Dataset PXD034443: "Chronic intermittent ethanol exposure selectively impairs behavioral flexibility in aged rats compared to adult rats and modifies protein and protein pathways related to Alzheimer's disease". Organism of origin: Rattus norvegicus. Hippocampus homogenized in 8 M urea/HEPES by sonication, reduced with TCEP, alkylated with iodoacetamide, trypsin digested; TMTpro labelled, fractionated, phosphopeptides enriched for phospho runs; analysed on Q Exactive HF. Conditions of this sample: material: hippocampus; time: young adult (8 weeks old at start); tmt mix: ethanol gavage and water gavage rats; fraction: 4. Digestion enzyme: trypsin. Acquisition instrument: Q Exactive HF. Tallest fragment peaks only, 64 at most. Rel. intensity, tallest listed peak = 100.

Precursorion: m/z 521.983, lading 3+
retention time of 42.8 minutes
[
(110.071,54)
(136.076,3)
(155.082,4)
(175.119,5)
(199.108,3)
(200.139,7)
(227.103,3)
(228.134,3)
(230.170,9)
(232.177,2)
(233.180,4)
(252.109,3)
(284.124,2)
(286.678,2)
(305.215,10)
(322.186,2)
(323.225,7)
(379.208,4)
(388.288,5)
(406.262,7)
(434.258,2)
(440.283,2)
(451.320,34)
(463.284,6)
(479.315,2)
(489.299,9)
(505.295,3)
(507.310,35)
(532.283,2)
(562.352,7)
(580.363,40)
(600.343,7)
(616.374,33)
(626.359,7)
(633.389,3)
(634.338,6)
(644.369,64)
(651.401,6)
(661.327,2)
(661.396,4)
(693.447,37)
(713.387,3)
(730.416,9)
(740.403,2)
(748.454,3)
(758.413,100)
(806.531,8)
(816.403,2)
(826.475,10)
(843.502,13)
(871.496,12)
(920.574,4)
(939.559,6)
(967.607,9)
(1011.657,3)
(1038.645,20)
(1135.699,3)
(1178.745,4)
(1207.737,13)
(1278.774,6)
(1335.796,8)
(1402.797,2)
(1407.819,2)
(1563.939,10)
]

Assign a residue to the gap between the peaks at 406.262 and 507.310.
That is a gap of 101.048, so it matches threonine (T) (residue mass 101.048).

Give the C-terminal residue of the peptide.
The residue is lysine (K).

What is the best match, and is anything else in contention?
[+304.2071]-TTHNIIEK[+304.2071], 99%

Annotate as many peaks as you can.
y1: 451.320
y2: 580.363
y3: 693.447
y4: 806.531
y5: 920.574
b1: 406.262
b2: 507.310
b3: 644.369
b4: 758.413
b5: 871.496
y2-H2O: 562.352
b2-H2O: 489.299
b3-H2O: 626.359
b4-H2O: 740.403
a2: 479.315
a3: 616.374
a4: 730.416
a5: 843.502
prec: 1563.939
internal NI-CO: 200.139
internal NI: 228.134
internal HN: 252.109
immonium H: 110.071
intact tag: 305.215